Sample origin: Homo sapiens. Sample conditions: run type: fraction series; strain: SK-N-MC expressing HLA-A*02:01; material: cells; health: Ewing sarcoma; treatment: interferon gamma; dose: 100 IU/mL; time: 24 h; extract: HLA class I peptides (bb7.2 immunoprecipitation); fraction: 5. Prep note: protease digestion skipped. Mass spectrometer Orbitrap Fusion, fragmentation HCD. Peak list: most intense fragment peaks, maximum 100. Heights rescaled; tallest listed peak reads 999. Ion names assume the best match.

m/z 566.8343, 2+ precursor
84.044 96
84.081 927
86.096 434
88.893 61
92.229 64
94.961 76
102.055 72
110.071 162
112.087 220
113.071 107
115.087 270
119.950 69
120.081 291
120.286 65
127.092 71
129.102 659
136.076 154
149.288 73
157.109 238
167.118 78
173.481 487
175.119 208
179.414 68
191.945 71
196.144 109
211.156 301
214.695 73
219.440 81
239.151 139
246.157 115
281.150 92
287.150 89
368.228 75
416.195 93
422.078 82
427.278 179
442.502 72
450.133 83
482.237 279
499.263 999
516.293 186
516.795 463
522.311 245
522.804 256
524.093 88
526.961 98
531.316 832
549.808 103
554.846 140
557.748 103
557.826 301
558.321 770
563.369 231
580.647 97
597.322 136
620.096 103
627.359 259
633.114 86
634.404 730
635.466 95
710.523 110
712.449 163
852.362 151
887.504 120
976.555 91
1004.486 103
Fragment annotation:
  84.044 Q-NH3 immonium
  84.081 K-NH3 immonium
  86.096 L/I immonium
  112.087 R-NH3 immonium
  120.081 F immonium
  239.151 b2-NH3
  246.157 y2
  482.237 b4-NH3
  499.263 b4
  522.311 b8^2+
  557.826 parent-H2O^2+
  558.321 parent-NH3^2+
  627.359 b5
  634.404 y5
  887.504 b7
  976.555 y8
Shortlist:
#1 RVQDKIFRA, 98%
Modified residues: none; Formula: C50H85N17O13; Mass error: +2.4 ppm; Intensity explained: 43%; Bond coverage: 5 of 8; Residues the ladder does not order: V2-D4, I6-F7